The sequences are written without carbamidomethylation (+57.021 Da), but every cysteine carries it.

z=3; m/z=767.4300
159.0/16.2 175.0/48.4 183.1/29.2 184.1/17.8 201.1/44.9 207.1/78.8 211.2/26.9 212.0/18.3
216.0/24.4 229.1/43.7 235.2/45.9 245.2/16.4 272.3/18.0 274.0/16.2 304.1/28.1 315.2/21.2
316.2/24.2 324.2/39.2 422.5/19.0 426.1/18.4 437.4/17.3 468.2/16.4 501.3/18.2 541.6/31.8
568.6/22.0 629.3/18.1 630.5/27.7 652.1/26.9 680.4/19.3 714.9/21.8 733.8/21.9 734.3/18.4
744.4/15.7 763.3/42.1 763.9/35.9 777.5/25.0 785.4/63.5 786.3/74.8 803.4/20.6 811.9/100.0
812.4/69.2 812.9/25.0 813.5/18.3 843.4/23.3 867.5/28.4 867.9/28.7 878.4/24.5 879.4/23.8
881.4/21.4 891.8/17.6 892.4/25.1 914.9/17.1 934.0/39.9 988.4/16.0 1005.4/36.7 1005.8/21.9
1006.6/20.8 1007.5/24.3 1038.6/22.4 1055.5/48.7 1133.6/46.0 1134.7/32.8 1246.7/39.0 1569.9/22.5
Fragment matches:
175.0 → y1
274.0 → y2
501.3 → y4
629.3 → y5
315.2 → y5++
744.4 → y6
1005.4 → y8
1133.6 → y9
1246.7 → y10
680.4 → y11++
1569.9 → y13
785.4 → y13++
878.4 → y14++
229.1 → b2
201.1 → a2
159.0 → W immonium
1134.7 → y9 isotope
Rank 1: LDTSQWPLLLKNFDKLNVR (99%)
Modified residues: none; Monoisotopic mass: 2299.2689 Da; Backbone bonds with an ion: 12 of 18; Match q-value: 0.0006; Protein match: H/ACA ribonucleoprotein complex subunit DKC1 (DKC1, O60832); Residues: 47-65; Measured neutral mass: 2299.268 Da; Stretches of unproven order: L1-D2, T3-Q5, P7-L8, N12-F13, L16-N17

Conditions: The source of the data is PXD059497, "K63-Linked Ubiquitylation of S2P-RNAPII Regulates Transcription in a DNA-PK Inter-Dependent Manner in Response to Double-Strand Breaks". Sample source (organism): Homo sapiens. Sample details: strain: U2OS; material: cell lysate immunoprecipitate; treatment: neocarzinostatin; time: 2 h; antibody: control IgG; extract: immunoprecipitation, on-bead digestion. Peptides were generated by digestion with trypsin. Measured on Orbitrap Fusion Lumos (HCD). Fragment tolerance: 0.5 m/z.